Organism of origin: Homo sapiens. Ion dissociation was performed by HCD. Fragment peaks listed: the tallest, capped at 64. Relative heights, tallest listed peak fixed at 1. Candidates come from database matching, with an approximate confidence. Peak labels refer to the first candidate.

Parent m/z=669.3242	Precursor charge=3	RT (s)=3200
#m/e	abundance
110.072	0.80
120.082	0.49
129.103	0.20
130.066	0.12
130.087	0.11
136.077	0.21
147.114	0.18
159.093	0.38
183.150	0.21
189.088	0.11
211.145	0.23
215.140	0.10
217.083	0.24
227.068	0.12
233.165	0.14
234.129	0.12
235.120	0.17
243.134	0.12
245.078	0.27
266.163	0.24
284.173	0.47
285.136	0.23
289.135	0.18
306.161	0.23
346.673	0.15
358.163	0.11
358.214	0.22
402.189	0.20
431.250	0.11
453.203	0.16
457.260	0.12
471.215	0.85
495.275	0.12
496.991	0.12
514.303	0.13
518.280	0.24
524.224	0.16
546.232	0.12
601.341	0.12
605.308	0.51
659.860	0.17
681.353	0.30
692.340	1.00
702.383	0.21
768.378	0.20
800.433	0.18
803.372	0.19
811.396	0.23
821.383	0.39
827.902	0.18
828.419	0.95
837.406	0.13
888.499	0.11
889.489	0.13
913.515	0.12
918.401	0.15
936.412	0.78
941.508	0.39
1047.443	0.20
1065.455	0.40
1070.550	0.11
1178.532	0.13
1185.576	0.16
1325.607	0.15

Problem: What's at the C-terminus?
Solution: Lysine, K.

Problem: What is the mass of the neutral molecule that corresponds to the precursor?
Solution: First m/z − 1.00728, then × 3: 2004.951 Da.

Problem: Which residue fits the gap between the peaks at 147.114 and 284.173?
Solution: The peaks are 137.059 apart, matching histidine (H) with residue mass 137.059.

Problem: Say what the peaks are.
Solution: 147.114 is y1 +K, 284.173 is y2 +H, 518.280 is y4 +SF, 605.308 is y5 +S, 692.340 is y6 +S, 346.673 is y6^2+, 821.383 is y7 +E, 936.412 is y8 +D, 1065.455 is y9 +E, 1178.532 is y10 +L, 1325.607 is y11 +F, 768.378 is y13^2+ +PL, 471.215 is b3 +WFH, 681.353 is b5 +PL, 828.419 is b6 +F, 941.508 is b7 +L, 1070.550 is b8 +E, 1185.576 is b9 +D, 129.103 is y1-H2O, 130.087 is y1-NH3, 266.163 is y2-H2O, 803.372 is y7-H2O, 402.189 is y7-H2O^2+, 918.401 is y8-H2O, 1047.443 is y9-H2O, 524.224 is y9-H2O^2+, 827.902 is y14-H2O^2+, 453.203 is b3-H2O, 306.161 is a2, 800.433 is a6, 913.515 is a7, 183.150 is internal-PL-CO, 189.088 is internal-ES-CO, 211.145 is internal-PL, 215.140 is internal-LE-CO, 217.083 is internal-ES, 227.068 is internal-ED-H2O, 235.120 is internal-HP, 243.134 is internal-LE, 245.078 is internal-ED, 285.136 is internal-FH, 358.163 is internal-LED, 358.214 is internal-PLF, 495.275 is internal-FHPL, 110.072 is immonium H, 120.082 is immonium F, 159.093 is immonium W

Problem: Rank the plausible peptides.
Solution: WFHPLFLEDESSSFHK
ID confidence: very high

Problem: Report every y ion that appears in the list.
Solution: y1, y2, y4, y5, y6, y7, y8, y9, y10, y11 and y13.